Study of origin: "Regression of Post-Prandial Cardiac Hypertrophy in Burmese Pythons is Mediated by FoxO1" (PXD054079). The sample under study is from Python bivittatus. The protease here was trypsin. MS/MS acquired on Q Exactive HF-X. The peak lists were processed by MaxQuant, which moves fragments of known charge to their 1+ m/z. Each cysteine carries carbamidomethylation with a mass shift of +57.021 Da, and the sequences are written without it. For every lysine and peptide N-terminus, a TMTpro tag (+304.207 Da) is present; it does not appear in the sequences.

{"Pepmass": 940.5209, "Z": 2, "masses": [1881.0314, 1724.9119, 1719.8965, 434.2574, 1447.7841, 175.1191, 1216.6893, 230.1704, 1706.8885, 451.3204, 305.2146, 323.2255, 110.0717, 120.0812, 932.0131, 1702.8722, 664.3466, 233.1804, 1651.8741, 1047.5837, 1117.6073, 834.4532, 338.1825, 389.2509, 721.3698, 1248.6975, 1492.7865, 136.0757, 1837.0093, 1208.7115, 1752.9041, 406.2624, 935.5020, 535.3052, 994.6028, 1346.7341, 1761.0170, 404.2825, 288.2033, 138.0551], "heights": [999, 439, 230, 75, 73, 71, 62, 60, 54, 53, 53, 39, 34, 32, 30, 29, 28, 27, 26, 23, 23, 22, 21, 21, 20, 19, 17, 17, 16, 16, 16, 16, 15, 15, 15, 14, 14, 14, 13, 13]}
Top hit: ETEGLTSLLNELTR [almost certain, 98%]
Modified residues: only the fixed ones
Elemental formula: C74[13C]7H139N19[15N]2O29
Precursor error: +2.6 ppm
Bond coverage: 9 of 13
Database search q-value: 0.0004
Source protein: Nesprin-2 (LOC103067862, A0A9F5IY19)
Residues: 2075-2088
Protein's organism: Python bivittatus
Observed mass: 1879.027 Da
Identified fragments: 175.1191 y1+, 389.2509 y3+, 1216.6893 y11+, 434.2574 b1+, 535.3052 b2+, 664.3466 b3+, 721.3698 b4+, 834.4532 b5+, 935.5020 b6+, 1248.6975 b9+, 1117.6073 b8-H2O+, 406.2624 a1+, 932.0131 prec-NH3++, 305.2146 tag ion